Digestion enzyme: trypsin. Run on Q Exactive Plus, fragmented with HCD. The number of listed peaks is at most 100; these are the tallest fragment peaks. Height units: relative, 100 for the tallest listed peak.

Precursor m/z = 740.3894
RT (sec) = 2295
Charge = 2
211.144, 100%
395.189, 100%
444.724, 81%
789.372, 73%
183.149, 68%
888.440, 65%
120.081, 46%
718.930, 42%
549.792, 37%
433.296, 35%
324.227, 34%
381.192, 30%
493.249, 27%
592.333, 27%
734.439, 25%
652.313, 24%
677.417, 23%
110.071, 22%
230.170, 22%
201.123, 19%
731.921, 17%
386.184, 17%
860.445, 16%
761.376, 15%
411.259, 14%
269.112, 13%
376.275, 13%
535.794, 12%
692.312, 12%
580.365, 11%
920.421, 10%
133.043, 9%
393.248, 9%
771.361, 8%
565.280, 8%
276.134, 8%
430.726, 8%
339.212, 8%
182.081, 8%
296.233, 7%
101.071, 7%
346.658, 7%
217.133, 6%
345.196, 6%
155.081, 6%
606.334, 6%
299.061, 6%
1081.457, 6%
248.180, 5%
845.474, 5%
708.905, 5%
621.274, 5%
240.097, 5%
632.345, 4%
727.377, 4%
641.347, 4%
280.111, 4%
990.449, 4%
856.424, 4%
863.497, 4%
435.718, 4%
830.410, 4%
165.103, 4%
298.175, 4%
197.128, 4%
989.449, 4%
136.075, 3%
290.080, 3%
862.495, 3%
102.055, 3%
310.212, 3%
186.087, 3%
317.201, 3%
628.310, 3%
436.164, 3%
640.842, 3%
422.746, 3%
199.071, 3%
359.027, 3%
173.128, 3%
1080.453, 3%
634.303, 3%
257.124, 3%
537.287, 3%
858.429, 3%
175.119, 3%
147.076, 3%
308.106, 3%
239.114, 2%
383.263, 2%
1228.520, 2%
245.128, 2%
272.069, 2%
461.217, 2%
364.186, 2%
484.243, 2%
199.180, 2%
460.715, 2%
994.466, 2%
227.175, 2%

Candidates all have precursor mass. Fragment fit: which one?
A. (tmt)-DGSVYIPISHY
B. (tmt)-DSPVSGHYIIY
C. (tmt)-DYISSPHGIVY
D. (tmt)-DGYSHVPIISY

The answer is D. b and y ions matched in the spectrum: 2 for A, 2 for B, 2 for C and 13 for D.

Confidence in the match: high
Matched peaks:
110.071	immonium H
136.075	immonium Y
173.128	internal-IS-28
182.081	y1
183.149	internal-PI-28
197.128	internal-VP
199.180	internal-II-28
201.123	internal-IS
211.144	internal-PI
227.175	internal-II
230.170	tag ion
269.112	y2
310.212	internal-VPI
317.201	a1
324.227	internal-PII
345.196	b1
364.186	y3-18
386.184	b5-18^2
395.189	b5^2
411.259	internal-PIIS
435.718	b6-18^2
444.724	b6^2
484.243	b7-18^2
493.249	b7^2
537.287	a3
549.792	b8^2
565.280	b3
592.333	y5
606.334	b9^2
634.303	b4-18
640.842	b10-18^2
641.347	b10-18^2 iso1
652.313	b4
761.376	a5
771.361	b5-18
789.372	b5
860.445	a6
888.440	b6